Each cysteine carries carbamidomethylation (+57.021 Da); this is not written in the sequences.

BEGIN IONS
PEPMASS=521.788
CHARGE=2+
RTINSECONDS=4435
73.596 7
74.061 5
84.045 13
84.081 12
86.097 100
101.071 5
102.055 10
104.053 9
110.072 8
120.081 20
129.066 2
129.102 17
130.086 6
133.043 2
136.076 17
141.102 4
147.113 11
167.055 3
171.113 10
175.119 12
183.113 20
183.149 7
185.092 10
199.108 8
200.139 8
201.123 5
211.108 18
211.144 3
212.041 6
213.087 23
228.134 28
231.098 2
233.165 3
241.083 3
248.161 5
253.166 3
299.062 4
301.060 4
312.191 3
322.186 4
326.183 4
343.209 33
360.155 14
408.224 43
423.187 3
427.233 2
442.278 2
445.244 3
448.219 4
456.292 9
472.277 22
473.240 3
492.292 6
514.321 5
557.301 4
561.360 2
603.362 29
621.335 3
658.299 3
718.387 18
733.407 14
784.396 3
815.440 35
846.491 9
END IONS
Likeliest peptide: LNPDFIPAR
Posterior probability: 99%
PTMs: none
Molecular formula: C48H75N13O13
Share of listed intensity explained: 59%
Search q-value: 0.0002
Source protein: Mitochondrial import receptor subunit TOM70 (NEMVEDRAFT_v1g234457, A7RTM1)
Location: 386-394
Taxon: Nematostella vectensis
Order taken from the database: L1-N2, P7-A8
Peak labels: {"imm L/I": 86.097, "imm F": 120.081, "y1": 175.119, "internal IP-CO": 183.149, "internal PD-CO": 185.092, "a2": 200.139, "b2-NH3": 211.108, "internal IP": 211.144, "internal PD": 213.087, "b2": 228.134, "y3-NH3": 326.183, "y3": 343.209, "internal PDF": 360.155, "y7²⁺": 408.224, "b4-NH3": 423.187, "y4": 456.292, "internal PDFI": 473.240, "y5": 603.362, "y6": 718.387, "y7": 815.440}

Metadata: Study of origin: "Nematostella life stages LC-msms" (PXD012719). The sample comes from Nematostella vectensis. enzyme=trypsin. MS instrument: Q Exactive | fragmentation: HCD.